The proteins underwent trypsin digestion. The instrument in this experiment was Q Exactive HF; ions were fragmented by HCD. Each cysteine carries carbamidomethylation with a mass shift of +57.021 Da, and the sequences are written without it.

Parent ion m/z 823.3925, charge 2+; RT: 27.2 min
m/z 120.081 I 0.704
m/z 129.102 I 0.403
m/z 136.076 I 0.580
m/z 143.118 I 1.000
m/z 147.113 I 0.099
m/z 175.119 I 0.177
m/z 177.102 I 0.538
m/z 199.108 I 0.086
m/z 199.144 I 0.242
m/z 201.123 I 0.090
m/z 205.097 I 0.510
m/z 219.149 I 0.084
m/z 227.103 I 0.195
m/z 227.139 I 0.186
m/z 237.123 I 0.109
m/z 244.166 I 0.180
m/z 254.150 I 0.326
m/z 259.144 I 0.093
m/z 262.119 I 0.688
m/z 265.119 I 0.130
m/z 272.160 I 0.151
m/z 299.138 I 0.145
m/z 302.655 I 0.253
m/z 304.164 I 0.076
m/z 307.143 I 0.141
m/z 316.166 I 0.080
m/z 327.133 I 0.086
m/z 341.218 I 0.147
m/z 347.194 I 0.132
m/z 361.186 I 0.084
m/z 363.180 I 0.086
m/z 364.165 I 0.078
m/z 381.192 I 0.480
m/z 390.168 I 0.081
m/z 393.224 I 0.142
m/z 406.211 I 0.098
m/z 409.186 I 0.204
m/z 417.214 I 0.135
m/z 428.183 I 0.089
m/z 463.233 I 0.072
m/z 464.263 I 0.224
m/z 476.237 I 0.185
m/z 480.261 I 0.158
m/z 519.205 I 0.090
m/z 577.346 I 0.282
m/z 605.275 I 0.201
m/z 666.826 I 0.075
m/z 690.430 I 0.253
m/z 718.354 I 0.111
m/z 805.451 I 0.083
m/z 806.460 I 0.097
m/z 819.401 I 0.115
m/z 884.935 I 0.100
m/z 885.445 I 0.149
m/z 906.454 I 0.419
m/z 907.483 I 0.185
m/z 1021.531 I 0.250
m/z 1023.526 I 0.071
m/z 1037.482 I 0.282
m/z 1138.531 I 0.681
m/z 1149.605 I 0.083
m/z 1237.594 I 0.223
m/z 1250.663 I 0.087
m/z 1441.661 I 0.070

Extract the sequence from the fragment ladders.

Precursor m/z = 823.3925, charge = 2+, neutral mass = 1644.770 Da.

From the C-terminus, the y series, with water plus one proton (19.018) as its origin:
y1 147.113: +128.095 = K
y3 347.194: +200.081 = a gap consistent with A + E
y4 476.237: +129.043 = E
y5 605.275: +129.038 = E
y6 718.354: +113.079 = L/I
y7 819.401: +101.047 = T
y9 1037.482: +218.081 = a gap consistent with A + M(+15.99), or M + S
y10 1138.531: +101.049 = T
y11 1237.594: +99.063 = V
Delta (MH+ - last y): 408.18 = unidentified residues

b series, N-terminal residue first, counted from a proton (1.007):
b2 205.097: +204.090 = a gap consistent with F + G
b3 262.119: +57.022 = G
b4 409.186: +147.067 = F

These steps get as far as [gap 204.090]GFVT[gap 218.081]TLEE[gap 200.081]K, leaving the gaps open. Read L as L or I.

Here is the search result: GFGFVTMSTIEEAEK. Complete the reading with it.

The gap of 204.090 is GF, calculated 204.090.
The gap of 218.081 is MS, calculated 218.073.
The gap of 200.081 is AE, calculated 200.080.
Its calculated mass is 1644.771 Da, and the precursor gives 1644.770.

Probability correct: 99%
Fragment matches:
y1+	147.113
y3+	347.194
y4+	476.237
y5+	605.275
y6+	718.354
y7+	819.401
y8+	906.454
y9+	1037.482
y10+	1138.531
y11+	1237.594
y13+	1441.661
b2+	205.097
b3+	262.119
b4+	409.186
y1-H2O+	129.102
a2+	177.102
a4+	381.192
int GFV	304.164
immonium F	120.081